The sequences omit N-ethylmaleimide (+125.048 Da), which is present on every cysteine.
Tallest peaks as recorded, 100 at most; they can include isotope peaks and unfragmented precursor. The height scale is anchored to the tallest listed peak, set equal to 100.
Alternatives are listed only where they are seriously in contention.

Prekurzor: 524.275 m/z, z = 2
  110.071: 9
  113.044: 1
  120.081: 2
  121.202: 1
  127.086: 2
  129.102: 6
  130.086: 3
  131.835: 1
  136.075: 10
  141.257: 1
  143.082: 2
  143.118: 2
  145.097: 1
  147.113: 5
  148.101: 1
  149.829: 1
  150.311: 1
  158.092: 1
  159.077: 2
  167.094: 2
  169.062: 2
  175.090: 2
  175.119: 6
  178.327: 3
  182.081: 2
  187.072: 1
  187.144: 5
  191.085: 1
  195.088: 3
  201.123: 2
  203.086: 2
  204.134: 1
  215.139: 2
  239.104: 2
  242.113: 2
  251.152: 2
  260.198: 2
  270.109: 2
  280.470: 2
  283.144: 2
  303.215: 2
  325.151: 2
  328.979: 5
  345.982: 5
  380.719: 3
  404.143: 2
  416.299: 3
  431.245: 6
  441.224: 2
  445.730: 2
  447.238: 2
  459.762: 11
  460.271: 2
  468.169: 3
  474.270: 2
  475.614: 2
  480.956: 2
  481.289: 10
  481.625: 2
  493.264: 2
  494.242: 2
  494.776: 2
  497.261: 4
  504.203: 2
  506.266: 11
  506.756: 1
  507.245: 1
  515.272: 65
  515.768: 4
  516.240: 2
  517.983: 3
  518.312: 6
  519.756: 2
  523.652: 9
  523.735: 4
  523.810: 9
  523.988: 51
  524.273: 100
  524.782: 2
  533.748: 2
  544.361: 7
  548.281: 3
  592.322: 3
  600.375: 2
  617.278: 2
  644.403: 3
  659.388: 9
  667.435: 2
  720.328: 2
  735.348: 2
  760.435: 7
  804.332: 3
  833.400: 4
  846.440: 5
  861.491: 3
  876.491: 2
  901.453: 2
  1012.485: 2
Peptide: EGTTDQLRK (confidence 99%)
Elemental formula: C42H74N14O17
Explained intensity: 27%
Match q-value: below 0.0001
Measured neutral mass: 1046.535 Da
Peak annotations: 129.102 [y1-H2O], 130.086 [y1-NH3], 147.113 [y1], 159.077 [a2], 169.062 [b2-H2O], 187.072 [b2], 270.109 [b3-H2O], 303.215 [y2], 380.719 [y6^2], 416.299 [y3], 431.245 [y7^2], 459.762 [y8^2], 504.203 [b5], 515.272 [prec-H2O^2], 544.361 [y4], 659.388 [y5], 760.435 [y6], 861.491 [y7], 901.453 [b8]

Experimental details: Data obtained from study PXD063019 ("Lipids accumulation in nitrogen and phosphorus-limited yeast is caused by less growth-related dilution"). Species listed for the study: Yarrowia lipolytica and Rhodotorula toruloides. Experimental condition: strain: IFO0880; material: cells; method: label-free data-dependent acquisition, Orbitrap Fusion Lumos. Digestion was done with trypsin. How were the ions fragmented? By HCD.